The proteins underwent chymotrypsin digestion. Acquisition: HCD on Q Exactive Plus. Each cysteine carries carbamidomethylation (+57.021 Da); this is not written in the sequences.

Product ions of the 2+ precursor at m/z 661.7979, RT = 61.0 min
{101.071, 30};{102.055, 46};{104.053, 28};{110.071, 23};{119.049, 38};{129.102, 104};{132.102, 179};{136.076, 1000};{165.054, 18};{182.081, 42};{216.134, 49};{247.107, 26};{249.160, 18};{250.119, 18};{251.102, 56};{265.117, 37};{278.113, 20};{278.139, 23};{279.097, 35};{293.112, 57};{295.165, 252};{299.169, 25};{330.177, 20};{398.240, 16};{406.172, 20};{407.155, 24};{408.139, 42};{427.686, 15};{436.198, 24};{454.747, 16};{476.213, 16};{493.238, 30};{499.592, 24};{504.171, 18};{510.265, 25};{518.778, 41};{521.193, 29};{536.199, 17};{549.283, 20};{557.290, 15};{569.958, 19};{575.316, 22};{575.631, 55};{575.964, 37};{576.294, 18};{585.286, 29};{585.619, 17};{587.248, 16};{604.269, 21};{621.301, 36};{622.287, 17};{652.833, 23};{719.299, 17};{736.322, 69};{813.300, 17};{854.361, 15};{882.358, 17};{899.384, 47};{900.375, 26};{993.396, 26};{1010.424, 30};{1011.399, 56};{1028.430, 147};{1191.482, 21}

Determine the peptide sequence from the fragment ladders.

Precursor m/z = 661.7979, charge = 2+, neutral mass = 1321.581 Da.

b ions, from the N-terminus, starting at a proton (1.007):
b2 216.134: +215.127 = possibly K + S
b3 330.177: +114.043 = N
b4 493.238: +163.061 = Y
b5 621.301: +128.063 = Q
b6 736.322: +115.021 = D
b7 899.384: +163.062 = Y
b8 1028.430: +129.046 = E
b9 1191.482: +163.052 = Y
From the last b ion up to MH+ less water: 113.10 = L/I

Sequence with mass gaps: <gap 215.127>NYQDYEYL. Each L may be isoleucine.

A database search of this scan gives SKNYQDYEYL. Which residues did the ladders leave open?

The gap of 215.127 is SK, calculated 215.127.
The peptide's calculated mass is 1321.583 Da.

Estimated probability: 0.98
Marked peaks: {"132.102": "y1", "295.165": "y2", "216.134": "b2", "330.177": "b3", "493.238": "b4", "621.301": "b5", "736.322": "b6", "899.384": "b7", "1028.430": "b8", "1191.482": "b9", "476.213": "b4-17", "604.269": "b5-17", "719.299": "b6-17", "882.358": "b7-17", "1010.424": "b8-18", "1011.399": "b8-17", "587.248": "b9-18(2+)", "250.119": "int(NY-28)", "251.102": "int(DY-28)", "265.117": "int(YE-28)", "278.113": "int(NY)", "279.097": "int(DY)", "293.112": "int(YE)", "406.172": "int(NYQ)", "407.155": "int(YQD)", "408.139": "int(DYE)", "536.199": "int(QDYE)", "101.071": "Imm-Q", "102.055": "Imm-E", "136.076": "Imm-Y"}